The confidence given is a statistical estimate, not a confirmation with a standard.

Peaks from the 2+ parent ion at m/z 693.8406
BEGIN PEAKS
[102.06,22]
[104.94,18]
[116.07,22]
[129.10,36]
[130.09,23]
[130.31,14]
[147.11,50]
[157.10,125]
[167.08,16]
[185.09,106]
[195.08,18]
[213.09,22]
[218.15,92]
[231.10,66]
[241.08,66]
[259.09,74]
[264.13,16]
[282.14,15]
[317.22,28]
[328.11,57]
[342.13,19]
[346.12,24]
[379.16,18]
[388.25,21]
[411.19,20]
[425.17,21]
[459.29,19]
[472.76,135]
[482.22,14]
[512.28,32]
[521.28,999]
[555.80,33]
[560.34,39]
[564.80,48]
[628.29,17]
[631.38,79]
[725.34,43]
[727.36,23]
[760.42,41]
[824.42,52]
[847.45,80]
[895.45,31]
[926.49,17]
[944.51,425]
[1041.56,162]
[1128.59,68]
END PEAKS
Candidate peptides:
  EESPPSEATAAVAK	0.99
Mods: none | Formula: C58H95N15O24 | Theoretical neutral mass: 1385.6674 Da | Mass error: -0.6 ppm | Matched intensity: 91% | Cleavages seen: 12 of 13 | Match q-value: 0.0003 | Organism: Gallus gallus | Precursor neutral mass: 1385.667 Da | Residues the ladder does not order: none
Annotated peaks: 102.06 [a1], 129.10 [y1-H2O], 130.09 [y1-NH3], 147.11 [y1], 157.10 [internal SP-CO], 167.08 [internal SP-H2O], 185.09 [internal SP], 218.15 [y2], 231.10 [a2], 241.08 [b2-H2O], 259.09 [b2], 264.13 [internal SPP-H2O], 282.14 [internal SPP], 317.22 [y3], 328.11 [b3-H2O], 346.12 [b3], 388.25 [y4], 411.19 [internal ESPP], 425.17 [b4-H2O], 459.29 [y5], 472.76 [y10 2+], 512.28 [y11-H2O 2+], 521.28 [y11 2+], 555.80 [y12-H2O 2+], 560.34 [y6], 564.80 [y12 2+], 631.38 [y7], 760.42 [y8], 847.45 [y9], 926.49 [y10-H2O], 944.51 [y10], 1041.56 [y11], 1128.59 [y12]

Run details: The sample: organism: Gallus gallus; fraction: high-pH fraction 7. Cleaved with trypsin. Mass spectrometer: Q Exactive. Fragmentation method: HCD.